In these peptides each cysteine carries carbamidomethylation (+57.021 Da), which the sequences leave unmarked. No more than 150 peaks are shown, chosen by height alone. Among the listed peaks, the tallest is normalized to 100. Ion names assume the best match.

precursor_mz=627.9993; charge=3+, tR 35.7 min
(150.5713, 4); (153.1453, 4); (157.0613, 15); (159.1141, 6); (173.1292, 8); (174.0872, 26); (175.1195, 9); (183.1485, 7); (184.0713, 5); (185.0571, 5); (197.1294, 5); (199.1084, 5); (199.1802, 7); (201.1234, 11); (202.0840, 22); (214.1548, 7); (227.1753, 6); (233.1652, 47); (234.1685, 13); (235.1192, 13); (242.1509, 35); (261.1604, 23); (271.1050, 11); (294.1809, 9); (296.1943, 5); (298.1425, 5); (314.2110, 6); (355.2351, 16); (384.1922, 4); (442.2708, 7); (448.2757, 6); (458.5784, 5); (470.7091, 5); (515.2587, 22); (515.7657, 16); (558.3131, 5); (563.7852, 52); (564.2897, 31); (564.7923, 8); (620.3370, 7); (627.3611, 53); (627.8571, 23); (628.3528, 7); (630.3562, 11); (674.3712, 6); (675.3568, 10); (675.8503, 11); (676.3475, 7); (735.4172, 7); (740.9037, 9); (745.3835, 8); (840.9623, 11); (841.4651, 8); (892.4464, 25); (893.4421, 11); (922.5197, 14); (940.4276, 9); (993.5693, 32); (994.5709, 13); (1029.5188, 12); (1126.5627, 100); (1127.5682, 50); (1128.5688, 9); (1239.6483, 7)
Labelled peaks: 175.1195 (y1), 630.3562 (y5), 745.3835 (y6), 892.4464 (y7), 1029.5188 (y8), 515.2587 (y8++), 1126.5627 (y9), 563.7852 (y9++), 1239.6483 (y10), 620.3370 (y10++), 740.9037 (y12++), 840.9623 (y14++), 202.0840 (b2), 675.3568 (y11-H2O++), 675.8503 (y11-NH3++), 184.0713 (b2-H2O), 185.0571 (b2-NH3), 271.1050 (b3-H2O), 384.1922 (b4-H2O), 174.0872 (a2), 173.1292 (int(SL-CO)), 199.1802 (int(LL-CO)), 201.1234 (int(SL)), 214.1548 (int(LQ-CO)), 227.1753 (int(LL)), 235.1192 (int(PH)), 242.1509 (int(LQ)), 355.2351 (int(LLQ)), 564.2897 (y9++ iso1), 564.7923 (y9++ iso2), 676.3475 (y11-NH3++ iso1), 841.4651 (y14++ iso1), 893.4421 (y7 iso1), 1127.5682 (y9 iso1), 1128.5688 (y9 iso2)
Proposed peptide: NSSLLQIPHFDENIVR [almost certain]
Mass error: +0.9 ppm | Matched intensity: 62% | Observed mass: 1880.976 Da

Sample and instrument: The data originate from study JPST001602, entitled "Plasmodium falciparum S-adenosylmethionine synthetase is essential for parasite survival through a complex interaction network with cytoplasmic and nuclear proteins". Conditions of this sample: organism: Plasmodium falciparum; strain: NF54; extract: streptavidin pull-down of biotinylated proteins; method: nanoLC-MS/MS Orbitrap Exploris 480 DDA positive mode. Protease for the digest: trypsin. Fragmentation type: HCD.